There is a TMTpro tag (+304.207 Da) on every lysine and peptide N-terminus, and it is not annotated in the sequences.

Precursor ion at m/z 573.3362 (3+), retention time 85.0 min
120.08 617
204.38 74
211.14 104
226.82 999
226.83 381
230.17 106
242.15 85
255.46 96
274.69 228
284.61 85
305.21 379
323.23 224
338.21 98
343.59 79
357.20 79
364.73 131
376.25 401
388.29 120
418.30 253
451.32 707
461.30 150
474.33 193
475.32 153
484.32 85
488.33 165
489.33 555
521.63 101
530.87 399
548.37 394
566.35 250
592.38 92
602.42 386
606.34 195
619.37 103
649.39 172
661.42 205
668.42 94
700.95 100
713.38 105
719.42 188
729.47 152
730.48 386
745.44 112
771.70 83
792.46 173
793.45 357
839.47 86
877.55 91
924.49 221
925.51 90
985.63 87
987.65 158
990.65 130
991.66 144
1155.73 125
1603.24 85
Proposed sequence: LGFGGGMVFPK
Reliability: 99%
Calculated monoisotopic mass: 1716.9882 Da; Bonds covered: 6 of 10; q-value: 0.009; Organism: Bdellovibrio bacteriovorus; Order not shown by the fragments: F3-G6, V8-F9
Marked peaks:
- imm(F), 120.08
- y(2)^2, 274.69
- tag ion, 305.21
- b(1), 418.30
- y(1), 451.32
- b(2), 475.32
- y(2), 548.37
- b(6), 793.45
- b(7), 924.49

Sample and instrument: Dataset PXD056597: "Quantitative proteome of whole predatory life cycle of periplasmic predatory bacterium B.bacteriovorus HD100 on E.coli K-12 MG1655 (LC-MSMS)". Sample organism: Bdellovibrio bacteriovorus HD100. The protease used was trypsin. The mass spectrometer used for acquisition was Orbitrap Fusion Lumos.